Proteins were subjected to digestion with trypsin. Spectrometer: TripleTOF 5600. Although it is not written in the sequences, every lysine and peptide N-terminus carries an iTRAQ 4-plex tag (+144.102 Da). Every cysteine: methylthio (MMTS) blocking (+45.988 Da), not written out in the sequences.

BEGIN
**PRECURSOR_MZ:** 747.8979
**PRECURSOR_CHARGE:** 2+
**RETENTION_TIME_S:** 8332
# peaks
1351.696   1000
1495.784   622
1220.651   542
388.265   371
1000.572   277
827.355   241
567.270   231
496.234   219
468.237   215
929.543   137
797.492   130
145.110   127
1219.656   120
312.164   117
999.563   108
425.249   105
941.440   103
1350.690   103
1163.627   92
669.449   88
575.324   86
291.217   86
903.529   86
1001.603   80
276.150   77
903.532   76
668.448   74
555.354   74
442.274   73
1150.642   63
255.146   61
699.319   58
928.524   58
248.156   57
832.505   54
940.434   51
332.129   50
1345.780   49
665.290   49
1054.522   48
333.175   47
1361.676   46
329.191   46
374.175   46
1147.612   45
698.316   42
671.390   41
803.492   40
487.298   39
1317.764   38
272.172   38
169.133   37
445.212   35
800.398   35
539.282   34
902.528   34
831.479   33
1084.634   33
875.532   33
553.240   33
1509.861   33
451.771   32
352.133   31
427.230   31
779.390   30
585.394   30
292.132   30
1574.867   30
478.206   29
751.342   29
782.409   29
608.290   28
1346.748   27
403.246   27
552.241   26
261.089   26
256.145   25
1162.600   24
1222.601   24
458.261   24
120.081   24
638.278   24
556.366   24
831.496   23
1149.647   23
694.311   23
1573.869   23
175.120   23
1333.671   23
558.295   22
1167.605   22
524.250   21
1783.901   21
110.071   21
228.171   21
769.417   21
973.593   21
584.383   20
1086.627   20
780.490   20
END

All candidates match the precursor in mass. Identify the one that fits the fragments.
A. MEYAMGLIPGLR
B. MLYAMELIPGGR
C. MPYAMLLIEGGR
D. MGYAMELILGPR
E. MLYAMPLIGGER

D
The b and y ions that match come to 8 for A, 3 for B, 3 for C, 17 for D and 3 for E.

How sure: 99%
Explained peaks:
whole tag: 145.11
y1: 175.12
a1: 248.16
y2-NH3: 255.15
y2: 272.17
b1: 276.15
y3-NH3: 312.16
y3: 329.19
AME internal: 332.13
b2: 333.18
MEL internal: 374.18
y4-NH3: 425.25
y4: 442.27
AMEL internal: 445.21
a3: 468.24
b3: 496.23
y5: 555.35
b4: 567.27
y6: 668.45
b5: 698.32
y7: 797.49
b6: 827.36
y8: 928.52
b7: 940.43
y9: 999.56
y11: 1219.66